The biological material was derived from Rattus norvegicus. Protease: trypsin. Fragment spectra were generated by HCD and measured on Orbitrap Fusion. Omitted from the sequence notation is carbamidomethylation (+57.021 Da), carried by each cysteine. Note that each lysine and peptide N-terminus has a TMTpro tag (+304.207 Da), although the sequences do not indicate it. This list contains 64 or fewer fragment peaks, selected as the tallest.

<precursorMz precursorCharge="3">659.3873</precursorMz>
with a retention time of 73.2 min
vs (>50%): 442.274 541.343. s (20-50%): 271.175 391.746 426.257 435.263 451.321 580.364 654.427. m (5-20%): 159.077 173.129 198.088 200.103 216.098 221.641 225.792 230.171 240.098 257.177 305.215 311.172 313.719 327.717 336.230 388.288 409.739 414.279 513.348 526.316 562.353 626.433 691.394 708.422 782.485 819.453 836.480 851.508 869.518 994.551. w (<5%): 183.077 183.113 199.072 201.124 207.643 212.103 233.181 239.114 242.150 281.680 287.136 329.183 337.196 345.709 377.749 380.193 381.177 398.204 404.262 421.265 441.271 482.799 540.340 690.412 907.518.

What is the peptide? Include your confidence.
HVIQSISAQQEK (very strong)

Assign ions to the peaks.
159.077 -> int(SA), 173.129 -> int(SI-CO), 183.113 -> int(SI-H2O), 198.088 -> int(QS-H2O), 200.103 -> int(AQ), 201.124 -> int(SI), 216.098 -> int(QS), 221.641 -> b1^2, 242.150 -> int(IQ), 271.175 -> b2^2, 281.680 -> y2-H2O^2, 287.136 -> int(SAQ), 305.215 -> whole tag, 311.172 -> int(IQS-H2O), 327.717 -> b3^2, 329.183 -> int(IQS), 345.709 -> y3-H2O^2, 391.746 -> b4^2, 409.739 -> y4-H2O^2, 414.279 -> a1, 426.257 -> b5-H2O^2, 435.263 -> b5^2, 442.274 -> b1, 451.321 -> y1, 482.799 -> b6-H2O^2, 513.348 -> a2, 526.316 -> b7-H2O^2, 541.343 -> b2, 562.353 -> y2-H2O, 580.364 -> y2, 626.433 -> a3, 654.427 -> b3, 690.412 -> y3-H2O, 691.394 -> y3-NH3, 708.422 -> y3, 782.485 -> b4, 819.453 -> y4-NH3, 836.480 -> y4, 851.508 -> b5-H2O, 869.518 -> b5, 907.518 -> y5, 994.551 -> y6

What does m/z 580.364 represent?
The ion y2 accounts for m/z 580.364: the last 2 residues (EK), charge 1+.

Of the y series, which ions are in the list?
y1, y2, y3, y4, y5 and y6.

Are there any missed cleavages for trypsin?
Missed cleavages: none.

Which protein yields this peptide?
ATP synthase peripheral stalk subunit b, mitochondrial (Atp5pb, P19511), residues 222 to 233 (shared; other genes: 1).